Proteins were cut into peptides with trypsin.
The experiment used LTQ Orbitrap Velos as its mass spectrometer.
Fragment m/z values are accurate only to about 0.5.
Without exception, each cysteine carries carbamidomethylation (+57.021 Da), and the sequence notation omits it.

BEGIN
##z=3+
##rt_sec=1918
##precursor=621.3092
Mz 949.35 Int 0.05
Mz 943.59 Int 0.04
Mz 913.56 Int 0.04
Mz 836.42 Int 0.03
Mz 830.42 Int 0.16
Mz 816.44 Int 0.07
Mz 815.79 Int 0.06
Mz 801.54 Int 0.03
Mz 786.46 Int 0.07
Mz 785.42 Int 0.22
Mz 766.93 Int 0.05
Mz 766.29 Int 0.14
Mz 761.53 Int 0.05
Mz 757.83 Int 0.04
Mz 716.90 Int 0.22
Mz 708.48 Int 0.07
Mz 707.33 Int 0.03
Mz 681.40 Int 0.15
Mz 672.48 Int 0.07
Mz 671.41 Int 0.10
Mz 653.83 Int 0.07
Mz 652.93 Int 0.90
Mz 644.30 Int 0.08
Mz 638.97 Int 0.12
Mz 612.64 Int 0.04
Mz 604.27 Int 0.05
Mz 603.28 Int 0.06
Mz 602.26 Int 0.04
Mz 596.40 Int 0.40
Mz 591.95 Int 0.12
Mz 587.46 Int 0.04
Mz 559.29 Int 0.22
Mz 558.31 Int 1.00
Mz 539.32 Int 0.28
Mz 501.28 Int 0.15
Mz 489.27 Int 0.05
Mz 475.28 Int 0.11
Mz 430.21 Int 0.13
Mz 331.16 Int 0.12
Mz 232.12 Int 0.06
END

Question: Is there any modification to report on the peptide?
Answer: No, none.

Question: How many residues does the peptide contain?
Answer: Length: 16 residues.

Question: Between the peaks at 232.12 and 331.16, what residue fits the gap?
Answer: Peak-to-peak difference 99.04; matches valine (V), residue mass 99.07.

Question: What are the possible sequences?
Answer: HWHDMELQNLGAVVGR
Match confidence: almost certain, 99%

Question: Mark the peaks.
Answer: 232.12 = y2, 331.16 = y3, 430.21 = y4, 475.28 = b7 2+, 501.28 = y5, 539.32 = b8 2+, 558.31 = y6, 559.29 = y6 iso1, 596.40 = b9 2+, 652.93 = b10 2+, 671.41 = y7, 681.40 = b11 2+, 707.33 = b5, 716.90 = b12 2+, 766.29 = b13 2+, 785.42 = y8, 786.46 = y8 iso1, 815.79 = b14 2+, 836.42 = b6, 913.56 = y9, 949.35 = b7